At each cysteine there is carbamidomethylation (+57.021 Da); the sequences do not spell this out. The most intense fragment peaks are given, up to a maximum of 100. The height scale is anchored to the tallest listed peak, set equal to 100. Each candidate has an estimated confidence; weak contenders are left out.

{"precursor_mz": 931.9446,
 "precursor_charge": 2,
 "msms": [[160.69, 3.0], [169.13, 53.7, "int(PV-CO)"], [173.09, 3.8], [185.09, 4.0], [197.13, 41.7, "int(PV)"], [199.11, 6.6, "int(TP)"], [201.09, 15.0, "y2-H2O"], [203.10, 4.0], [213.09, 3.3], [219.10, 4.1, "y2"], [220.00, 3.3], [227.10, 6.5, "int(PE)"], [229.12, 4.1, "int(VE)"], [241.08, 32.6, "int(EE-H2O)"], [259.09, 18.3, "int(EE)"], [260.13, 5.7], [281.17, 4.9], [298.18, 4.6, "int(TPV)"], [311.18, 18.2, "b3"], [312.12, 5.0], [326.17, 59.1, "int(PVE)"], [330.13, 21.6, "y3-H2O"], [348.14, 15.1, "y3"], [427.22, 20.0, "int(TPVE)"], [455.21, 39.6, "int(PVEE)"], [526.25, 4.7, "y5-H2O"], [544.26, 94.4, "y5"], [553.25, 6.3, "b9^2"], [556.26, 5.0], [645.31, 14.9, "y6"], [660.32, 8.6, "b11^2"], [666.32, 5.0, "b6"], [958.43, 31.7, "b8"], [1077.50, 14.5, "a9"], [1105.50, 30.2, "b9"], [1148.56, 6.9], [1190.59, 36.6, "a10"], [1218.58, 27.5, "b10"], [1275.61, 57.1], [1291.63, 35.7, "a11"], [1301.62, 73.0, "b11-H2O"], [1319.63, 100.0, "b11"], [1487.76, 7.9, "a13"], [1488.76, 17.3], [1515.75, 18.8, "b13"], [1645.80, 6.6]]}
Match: GPRPEEYEFLTPVEEA [99%]
Elemental formula: C84H123N19O29
Monoisotopic mass: 1861.8734 Da
Explained intensity: 87%
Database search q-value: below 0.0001
Source protein: Rho GDP-dissociation inhibitor 2 (Arhgdib, Q61599)
Residues: 146-161
Species: Mus musculus
Observed mass: 1861.875 Da

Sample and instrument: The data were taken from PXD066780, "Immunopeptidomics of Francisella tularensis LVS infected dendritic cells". There was no protease digestion in this experiment. Spectra from Q Exactive.